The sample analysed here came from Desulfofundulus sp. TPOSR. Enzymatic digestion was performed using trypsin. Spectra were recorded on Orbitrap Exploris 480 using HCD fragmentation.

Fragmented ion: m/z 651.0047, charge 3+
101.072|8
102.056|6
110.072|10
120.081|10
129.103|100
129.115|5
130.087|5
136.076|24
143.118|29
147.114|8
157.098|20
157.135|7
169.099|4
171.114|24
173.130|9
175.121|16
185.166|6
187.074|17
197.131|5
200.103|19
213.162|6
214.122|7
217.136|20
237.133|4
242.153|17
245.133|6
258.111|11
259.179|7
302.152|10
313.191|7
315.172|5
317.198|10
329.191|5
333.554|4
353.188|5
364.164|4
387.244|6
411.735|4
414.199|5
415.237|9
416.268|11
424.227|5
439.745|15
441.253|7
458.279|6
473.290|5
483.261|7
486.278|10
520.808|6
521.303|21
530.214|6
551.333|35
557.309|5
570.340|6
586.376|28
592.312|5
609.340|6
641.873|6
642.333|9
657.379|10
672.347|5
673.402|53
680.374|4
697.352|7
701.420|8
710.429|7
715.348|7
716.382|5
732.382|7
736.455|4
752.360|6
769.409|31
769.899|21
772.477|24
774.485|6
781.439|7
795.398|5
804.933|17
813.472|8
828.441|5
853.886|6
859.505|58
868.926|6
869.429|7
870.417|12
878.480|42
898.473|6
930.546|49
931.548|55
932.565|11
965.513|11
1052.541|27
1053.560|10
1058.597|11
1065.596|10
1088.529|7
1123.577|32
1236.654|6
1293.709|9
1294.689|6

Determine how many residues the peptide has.
20 amino acid residues.

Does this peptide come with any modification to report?
None to report.

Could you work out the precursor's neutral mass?
Computed: 1949.992 Da. Method: (m/z − 1.00728) × 3.

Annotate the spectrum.
ion	m/z
y1+ +K	147.114
y5+	551.333
y6+ +E	680.374
y7+ +T	781.439
y8+ +P	878.480
y8++	439.745
y9+ +S	965.513
y9++	483.261
y10+ +S	1052.541
y11+ +A	1123.577
y12+ +I	1236.654
y13+ +G	1293.709
y15++ +PF	769.409
y16++ +A	804.933
y17++ +E	869.429
b2+ +GV	157.098
b3+ +G	214.122
b5+ +EA	414.199
b8+ +PFG	715.348
b9+ +I	828.441
y1-NH3+	130.087
a2+	129.103
int(GIA)	242.153
int(GEA)	258.111
int(PFG)	302.152
int(PFGI)	415.237
int(PFGIA)	486.278
immonium E	102.056
immonium H	110.072
immonium F	120.081

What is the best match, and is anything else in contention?
GVGEAPFGIASSPTEPGHLK [0.99]

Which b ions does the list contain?
b2, b3, b5, b8 and b9.

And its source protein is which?
Heterodisulfide reductase subunit F (GFC01_12495, A0A6N7IV98, Desulfofundulus thermobenzoicus), residues 54 to 73; it is shared, with other genes numbering 1.

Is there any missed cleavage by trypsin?
The peptide contains none.

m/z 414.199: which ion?
The peak at m/z 414.199 comes from b5+, that is, the first 5 residues (GVGEA), charge 1+.